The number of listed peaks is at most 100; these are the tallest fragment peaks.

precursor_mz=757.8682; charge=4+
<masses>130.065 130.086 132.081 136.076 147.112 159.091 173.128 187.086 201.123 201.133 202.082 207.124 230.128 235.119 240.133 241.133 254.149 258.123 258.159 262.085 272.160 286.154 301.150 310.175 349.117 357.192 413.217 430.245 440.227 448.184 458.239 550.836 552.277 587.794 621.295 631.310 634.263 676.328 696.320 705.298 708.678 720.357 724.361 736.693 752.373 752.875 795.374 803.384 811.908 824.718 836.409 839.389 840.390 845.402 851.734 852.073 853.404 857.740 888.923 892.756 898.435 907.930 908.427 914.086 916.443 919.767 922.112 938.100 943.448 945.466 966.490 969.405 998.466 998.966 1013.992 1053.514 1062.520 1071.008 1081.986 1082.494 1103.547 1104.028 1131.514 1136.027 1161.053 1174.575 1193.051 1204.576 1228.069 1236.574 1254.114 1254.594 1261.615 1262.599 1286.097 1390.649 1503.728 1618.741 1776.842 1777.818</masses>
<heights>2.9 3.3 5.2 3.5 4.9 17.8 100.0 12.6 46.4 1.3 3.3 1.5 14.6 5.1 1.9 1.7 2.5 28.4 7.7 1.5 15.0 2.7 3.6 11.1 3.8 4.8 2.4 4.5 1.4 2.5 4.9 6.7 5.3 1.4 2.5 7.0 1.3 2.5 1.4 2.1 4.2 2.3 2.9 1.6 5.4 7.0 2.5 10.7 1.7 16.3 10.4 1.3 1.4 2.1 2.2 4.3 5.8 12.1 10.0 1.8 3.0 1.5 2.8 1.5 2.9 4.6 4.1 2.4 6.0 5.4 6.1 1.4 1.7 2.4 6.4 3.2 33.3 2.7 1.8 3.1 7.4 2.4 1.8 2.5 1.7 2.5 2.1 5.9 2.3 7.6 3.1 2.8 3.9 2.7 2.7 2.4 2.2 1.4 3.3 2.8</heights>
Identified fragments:
ion	m/z
y1 +K	147.112
y2 +Y	310.175
y5 +REE	724.361
y6 +E	853.404
y7 +I	966.490
y8 +H	1103.547
y8^2	552.277
y9 +A	1174.575
y9^2	587.794
y10 +S	1261.615
y10^2	631.310
y11 +E	1390.649
y12 +I	1503.728
y12^2	752.373
y14^2 +AD	845.402
y15 +S	1776.842
y15^2	888.923
y16^2 +L	945.466
y17^2 +H	1013.992
y17^3	676.328
y18^2 +P	1062.520
y18^3	708.678
y19^2 +M[+15.9949]	1136.027
y20^2 +N	1193.051
y21^2 +S	1236.574
y21^3	824.718
y22^2 +V	1286.097
y22^3	857.740
y23^3 +W	919.767
y24^3 +A	943.448
b2 +TV	201.123
b3 +A	272.160
b4 +W	458.239
y1-NH3	130.086
y14-H2O^2	836.409
y18-H2O^2	1053.514
y20-CH4SO^2	1161.053
y21-CH4SO^2	1204.576
y21-NH3^2	1228.069
y22-CH4SO^2	1254.114
b3-H2O	254.149
b4-H2O	440.227
a2	173.128
a4	430.245
int SN	202.082
int PH-CO	207.124
int AW-CO	230.128
int PH	235.119
int AW	258.123
int WV-CO	258.159
int NM[+15.9949]	262.085
int WV	286.154
int VSN	301.150
int SNM[+15.9949]	349.117
int VAW	357.192
int VSNM[+15.9949]	448.184
int PHLSAD	621.295
imm. Y	136.076
imm. W	159.091
y12^2 isotope	752.875
Top candidate: TVAWVSNM[+15.9949]PHLSADIESAHIEREEYK (very strong)
Modifications: oxidation on M8
Molecular formula: C132H202N36O44S
Error: +1.3 ppm
Intensity explained: 81%
Cleavages seen: 21 of 25
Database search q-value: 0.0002
Protein match: Ras/Rap GTPase-activating protein SynGAP (Syngap1, F6SEU4)
Species: Mus musculus

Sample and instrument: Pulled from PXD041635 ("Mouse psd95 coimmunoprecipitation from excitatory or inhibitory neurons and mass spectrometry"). In terms of species, the sample is from Mus musculus. GFP nanobody immunoisolation; DTT reduction, IAA alkylation, TCA/acetone precipitation, trypsin/LysC digestion, HLB desalting; 20% of peptides analysed by nano-LC-MS/MS on a Q Exactive Plus with an 85 min gradient. Recorded for this sample: genotype: PSD95-GFP knock-in, Cre in vGAT inhibitory neurons; neuron type: inhibitory; extract: GFP nanobody pull-down of PSD95 complexes. Proteins were digested with trypsin. The method of fragmentation was HCD.